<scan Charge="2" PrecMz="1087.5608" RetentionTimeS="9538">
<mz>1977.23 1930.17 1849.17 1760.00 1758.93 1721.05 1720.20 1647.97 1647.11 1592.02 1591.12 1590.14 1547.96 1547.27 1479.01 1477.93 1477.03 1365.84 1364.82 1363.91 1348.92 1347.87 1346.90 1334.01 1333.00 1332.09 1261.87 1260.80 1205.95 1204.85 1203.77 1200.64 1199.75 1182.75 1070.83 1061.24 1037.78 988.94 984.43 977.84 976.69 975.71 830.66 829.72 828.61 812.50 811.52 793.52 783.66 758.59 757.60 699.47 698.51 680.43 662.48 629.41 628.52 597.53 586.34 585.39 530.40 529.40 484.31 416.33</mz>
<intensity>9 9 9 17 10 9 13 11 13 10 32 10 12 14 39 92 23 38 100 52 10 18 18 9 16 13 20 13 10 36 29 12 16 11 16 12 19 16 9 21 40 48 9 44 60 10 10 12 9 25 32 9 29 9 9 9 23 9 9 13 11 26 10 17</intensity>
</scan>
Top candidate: TPQEEILC(cam)DLFAEVLGLAR - secure, 99%
Modified residues: carbamidomethylation on C8 | Precursor error: -0.9 ppm | Cleavages seen: 11 of 18 | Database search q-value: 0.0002 | Source protein: Dimodular nonribosomal peptide synthase (dhbF, P45745) | Location: 964-982 | Measured neutral mass: 2173.107 Da
Peak identities: 416.33 y4; 529.40 y5; 530.40 y5 M+1; 585.39 b5; 628.52 y6; 629.41 y6 M+1; 680.43 b6-H2O; 698.51 b6; 699.47 b6 M+1; 757.60 y7; 793.52 b7-H2O; 811.52 b7; 828.61 y8; 975.71 y9; 988.94 y17++; 1070.83 y10-H2O; 1182.75 b10-NH3; 1199.75 b10; 1200.64 b10 M+1; 1203.77 y11; 1346.90 b11 or y12-NH3; 1363.91 y12; 1477.03 y13; 1590.14 y14; 1758.93 b15

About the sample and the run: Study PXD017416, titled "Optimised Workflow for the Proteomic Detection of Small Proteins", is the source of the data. The origin of the sample is Bacillus subtilis subsp. subtilis str. 168. Sample details: strain: 168 trp+; material: cells; extract: trypsin digest; method: LTQ Orbitrap Elite, CID. The peptides come from proteins digested with trypsin. How were the ions fragmented? By CID. Expect fragment mass errors of up to 0.5 m/z.